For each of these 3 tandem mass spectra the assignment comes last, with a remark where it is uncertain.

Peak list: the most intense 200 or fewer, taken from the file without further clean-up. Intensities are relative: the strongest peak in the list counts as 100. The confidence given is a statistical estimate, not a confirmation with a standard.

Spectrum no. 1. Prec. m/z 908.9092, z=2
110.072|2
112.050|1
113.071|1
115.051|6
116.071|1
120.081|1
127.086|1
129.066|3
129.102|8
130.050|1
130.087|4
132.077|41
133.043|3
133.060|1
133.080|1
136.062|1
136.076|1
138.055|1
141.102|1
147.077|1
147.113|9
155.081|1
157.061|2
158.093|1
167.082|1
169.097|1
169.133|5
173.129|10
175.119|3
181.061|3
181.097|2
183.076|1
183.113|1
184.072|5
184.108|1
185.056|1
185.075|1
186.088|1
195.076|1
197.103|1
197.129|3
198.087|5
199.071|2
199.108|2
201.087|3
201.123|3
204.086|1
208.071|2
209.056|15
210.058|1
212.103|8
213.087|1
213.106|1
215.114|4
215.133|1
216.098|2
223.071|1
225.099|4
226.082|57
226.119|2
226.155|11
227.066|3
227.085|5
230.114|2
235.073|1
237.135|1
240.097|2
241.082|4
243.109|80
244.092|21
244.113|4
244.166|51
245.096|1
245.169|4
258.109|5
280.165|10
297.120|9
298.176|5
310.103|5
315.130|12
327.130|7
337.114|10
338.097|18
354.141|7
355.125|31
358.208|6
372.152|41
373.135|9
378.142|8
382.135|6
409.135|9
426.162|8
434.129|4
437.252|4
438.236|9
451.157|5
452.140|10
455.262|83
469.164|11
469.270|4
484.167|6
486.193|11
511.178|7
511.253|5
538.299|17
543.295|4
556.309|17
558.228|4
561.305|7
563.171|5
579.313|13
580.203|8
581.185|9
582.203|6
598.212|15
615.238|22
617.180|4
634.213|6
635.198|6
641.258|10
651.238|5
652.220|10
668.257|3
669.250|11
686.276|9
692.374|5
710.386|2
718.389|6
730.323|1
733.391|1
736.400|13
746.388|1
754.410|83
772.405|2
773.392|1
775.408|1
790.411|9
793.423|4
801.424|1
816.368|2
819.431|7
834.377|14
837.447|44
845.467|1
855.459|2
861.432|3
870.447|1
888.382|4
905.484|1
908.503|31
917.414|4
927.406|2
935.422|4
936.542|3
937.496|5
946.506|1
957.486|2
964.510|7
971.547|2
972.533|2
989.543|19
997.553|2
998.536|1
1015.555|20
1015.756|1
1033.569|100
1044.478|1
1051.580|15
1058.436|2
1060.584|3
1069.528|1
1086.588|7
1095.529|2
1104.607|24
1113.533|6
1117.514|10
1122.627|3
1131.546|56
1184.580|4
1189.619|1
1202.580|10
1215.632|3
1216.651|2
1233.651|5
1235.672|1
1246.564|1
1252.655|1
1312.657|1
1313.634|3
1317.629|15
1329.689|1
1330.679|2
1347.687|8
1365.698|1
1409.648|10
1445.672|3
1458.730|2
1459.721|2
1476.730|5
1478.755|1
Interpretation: NQENEAPVT(+79.97)PTTPNPK [85%] or NQENEAPVTPT(+79.97)TPNPK [10%]
Too few site-determining ions to place the modification firmly.
PTMs: phosphorylation on T9
Fragment matches (first sequence):
y1-H2O: 129.102
y1-NH3: 130.087
internal-AP-CO: 141.102
y1: 147.113
internal-AP: 169.097
internal-PV-CO: 169.133
internal-PT-H2O: 181.097
internal-EA-H2O: 183.076
internal-PN-CO: 184.108
internal-PV: 197.129
internal-PT: 199.108
internal-EA: 201.087
internal-PN: 212.103
internal-PN iso1: 213.106
a2: 215.114
internal-EN-CO: 216.098
b2-H2O: 225.099
b2-NH3: 226.082
y2-H2O: 226.155
internal-QE-CO: 230.114
internal-QE-H2O: 240.097
b2: 243.109
internal-EN: 244.092
b2 iso1: 244.113
y2: 244.166
internal-EN iso1: 245.096
y2 iso1: 245.169
internal-QE: 258.109
internal-NEA-H2O: 297.120
internal-NEA: 315.130
b3-H2O: 354.141
b3-NH3: 355.125
y3: 358.208
b3: 372.152
internal-ENE: 373.135
internal-PVT(+79.97): 378.142
y4-H2O: 437.252
y4-NH3: 438.236
y4: 455.262
b4-NH3: 469.164
b4: 486.193
internal-PTTPN: 511.253
y5-H2O: 538.299
y5: 556.309
b5-NH3: 598.212
b5: 615.238
b6-H2O: 668.257
b6-NH3: 669.250
b6: 686.276
y7-H2O: 736.400
y7: 754.410
y8-H3PO4: 837.447
y8-H2O: 917.414
y8: 935.422
y10-H3PO4: 1033.569
y11-H3PO4: 1104.607
y10-H2O: 1113.533
y10: 1131.546
y11-H2O: 1184.580
y11: 1202.580
y12-H3PO4: 1233.651
y13-H3PO4: 1347.687
y13: 1445.672
y14-H3PO4: 1476.730

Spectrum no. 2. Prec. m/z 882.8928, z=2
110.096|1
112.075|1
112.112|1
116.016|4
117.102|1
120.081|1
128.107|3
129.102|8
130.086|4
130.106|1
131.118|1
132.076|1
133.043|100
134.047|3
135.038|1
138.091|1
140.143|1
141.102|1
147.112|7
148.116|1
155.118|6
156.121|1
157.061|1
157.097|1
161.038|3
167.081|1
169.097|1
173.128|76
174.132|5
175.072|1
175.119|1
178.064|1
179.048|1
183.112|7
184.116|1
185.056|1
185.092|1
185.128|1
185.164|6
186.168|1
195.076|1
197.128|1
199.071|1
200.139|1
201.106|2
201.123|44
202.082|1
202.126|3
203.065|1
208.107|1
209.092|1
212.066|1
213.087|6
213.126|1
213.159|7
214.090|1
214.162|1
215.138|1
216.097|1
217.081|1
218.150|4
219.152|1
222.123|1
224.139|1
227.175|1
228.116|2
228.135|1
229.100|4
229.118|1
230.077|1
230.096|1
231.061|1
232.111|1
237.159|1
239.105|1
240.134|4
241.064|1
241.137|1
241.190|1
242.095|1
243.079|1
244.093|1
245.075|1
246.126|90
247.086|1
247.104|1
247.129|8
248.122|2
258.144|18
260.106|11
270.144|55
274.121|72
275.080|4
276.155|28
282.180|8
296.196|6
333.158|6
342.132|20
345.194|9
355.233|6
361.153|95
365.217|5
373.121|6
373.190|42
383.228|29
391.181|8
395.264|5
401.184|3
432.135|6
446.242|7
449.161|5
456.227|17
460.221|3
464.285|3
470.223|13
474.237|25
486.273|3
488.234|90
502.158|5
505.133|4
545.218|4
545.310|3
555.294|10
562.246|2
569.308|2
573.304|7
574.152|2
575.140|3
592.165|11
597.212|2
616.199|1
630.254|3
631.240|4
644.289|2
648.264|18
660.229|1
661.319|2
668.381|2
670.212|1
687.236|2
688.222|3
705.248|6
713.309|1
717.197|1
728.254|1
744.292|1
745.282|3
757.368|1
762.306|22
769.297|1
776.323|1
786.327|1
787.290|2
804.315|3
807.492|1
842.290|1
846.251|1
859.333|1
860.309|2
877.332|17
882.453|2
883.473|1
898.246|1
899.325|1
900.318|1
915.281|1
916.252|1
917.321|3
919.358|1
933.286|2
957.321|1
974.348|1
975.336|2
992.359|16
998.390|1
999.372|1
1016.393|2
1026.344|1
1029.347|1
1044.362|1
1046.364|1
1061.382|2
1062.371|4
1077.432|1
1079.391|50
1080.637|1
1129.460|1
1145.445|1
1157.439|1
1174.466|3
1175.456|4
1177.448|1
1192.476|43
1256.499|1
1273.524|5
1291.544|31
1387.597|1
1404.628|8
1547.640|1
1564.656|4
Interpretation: TVC(+57.02)IVLSDDNC(+57.02)PDEK [99%]
PTMs: carbamidomethylation on C3 and carbamidomethylation on C11
Fragment matches:
y1-H2O: 129.102
y1-NH3: 130.086
y1-H2O iso1: 130.106
immonium C(cam): 133.043
immonium C(cam) iso1: 134.047
y1: 147.112
y1 iso1: 148.116
a2: 173.128
a2 iso1: 174.132
internal-SD-CO: 175.072
b2-H2O: 183.112
b2-H2O iso1: 184.116
internal-SD-H2O: 185.056
internal-PD-CO: 185.092
internal-IV-CO: 185.164
internal-IV-CO iso1: 186.168
b2: 201.123
internal-DN-CO: 202.082
b2 iso1: 202.126
internal-SD: 203.065
internal-PD: 213.087
internal-IV: 213.159
internal-PD iso1: 214.090
internal-IV iso1: 214.162
internal-DE-CO: 217.081
internal-DN: 230.077
internal-DD: 231.061
internal-VC(+57.02)-CO: 232.111
internal-DE: 245.075
internal-C(+57.02)I-CO: 246.126
internal-NC(+57.02)-CO: 247.086
internal-C(+57.02)I-CO iso1: 247.129
y2-H2O: 258.144
internal-VC(+57.02): 260.106
internal-C(+57.02)I: 274.121
internal-NC(+57.02): 275.080
y2: 276.155
a3: 333.158
internal-PDE: 342.132
b3: 361.153
internal-VC(+57.02)I: 373.190
y3: 391.181
internal-SDDN: 432.135
a4: 446.242
b4-H2O: 456.227
y4-H2O: 470.223
b4: 474.237
internal-C(+57.02)IVL: 486.273
y4: 488.234
internal-C(+57.02)PDE: 502.158
internal-DDNC(+57.02): 505.133
a5: 545.310
b5-H2O: 555.294
b5: 573.304
y5-H2O: 630.254
y5-NH3: 631.240
y5: 648.264
b6-H2O: 668.381
y6-H2O: 744.292
y6-NH3: 745.282
y6: 762.306
y7-NH3: 860.309
y7: 877.332
y8-H2O: 974.348
y8-NH3: 975.336
y8: 992.359
y9-H2O: 1061.382
y9-NH3: 1062.371
y9: 1079.391
y10-H2O: 1174.466
y10-NH3: 1175.456
y10: 1192.476
y11-H2O: 1273.524
y11: 1291.544
y12-NH3: 1387.597
y12: 1404.628
y13-NH3: 1547.640
y13: 1564.656

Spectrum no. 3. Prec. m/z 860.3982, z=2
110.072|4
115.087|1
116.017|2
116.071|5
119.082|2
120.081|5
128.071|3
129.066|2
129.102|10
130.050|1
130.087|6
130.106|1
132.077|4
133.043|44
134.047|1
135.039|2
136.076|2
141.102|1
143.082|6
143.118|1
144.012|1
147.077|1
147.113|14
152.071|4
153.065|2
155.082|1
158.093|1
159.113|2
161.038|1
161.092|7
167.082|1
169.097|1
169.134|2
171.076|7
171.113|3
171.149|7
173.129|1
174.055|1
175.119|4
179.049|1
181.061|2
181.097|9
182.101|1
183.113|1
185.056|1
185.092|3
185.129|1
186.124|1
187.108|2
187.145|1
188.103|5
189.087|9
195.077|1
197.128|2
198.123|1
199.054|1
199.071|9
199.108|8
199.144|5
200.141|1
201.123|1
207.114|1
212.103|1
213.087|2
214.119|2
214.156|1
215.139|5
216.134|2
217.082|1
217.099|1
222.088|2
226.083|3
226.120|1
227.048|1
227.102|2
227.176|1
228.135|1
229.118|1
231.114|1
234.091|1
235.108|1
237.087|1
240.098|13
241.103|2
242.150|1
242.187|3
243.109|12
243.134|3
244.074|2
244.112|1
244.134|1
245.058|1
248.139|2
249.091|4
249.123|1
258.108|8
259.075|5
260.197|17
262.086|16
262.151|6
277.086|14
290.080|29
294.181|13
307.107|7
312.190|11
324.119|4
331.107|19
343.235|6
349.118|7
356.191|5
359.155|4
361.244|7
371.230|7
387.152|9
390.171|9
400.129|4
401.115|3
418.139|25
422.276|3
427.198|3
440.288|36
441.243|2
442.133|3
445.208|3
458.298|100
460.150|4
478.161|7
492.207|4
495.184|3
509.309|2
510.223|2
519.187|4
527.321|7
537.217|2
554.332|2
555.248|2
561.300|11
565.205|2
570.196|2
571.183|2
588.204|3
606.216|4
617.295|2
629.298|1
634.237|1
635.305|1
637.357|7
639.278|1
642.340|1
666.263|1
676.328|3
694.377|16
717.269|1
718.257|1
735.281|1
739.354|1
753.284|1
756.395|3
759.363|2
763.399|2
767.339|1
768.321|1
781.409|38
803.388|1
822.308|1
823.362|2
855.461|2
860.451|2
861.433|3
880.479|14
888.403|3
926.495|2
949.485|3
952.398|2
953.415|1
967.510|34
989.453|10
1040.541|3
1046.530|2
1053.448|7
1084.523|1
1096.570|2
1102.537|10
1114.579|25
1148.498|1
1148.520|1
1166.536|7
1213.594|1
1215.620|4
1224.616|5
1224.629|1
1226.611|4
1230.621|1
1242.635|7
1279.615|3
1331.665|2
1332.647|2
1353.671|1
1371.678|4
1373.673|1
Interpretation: no reliable match

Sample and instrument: Species in the dataset: Spodoptera frugiperda and Trichoplusia ni. Digestion enzyme: trypsin. Fragment peaks have been charge-reduced to 1+ wherever their charge could be determined.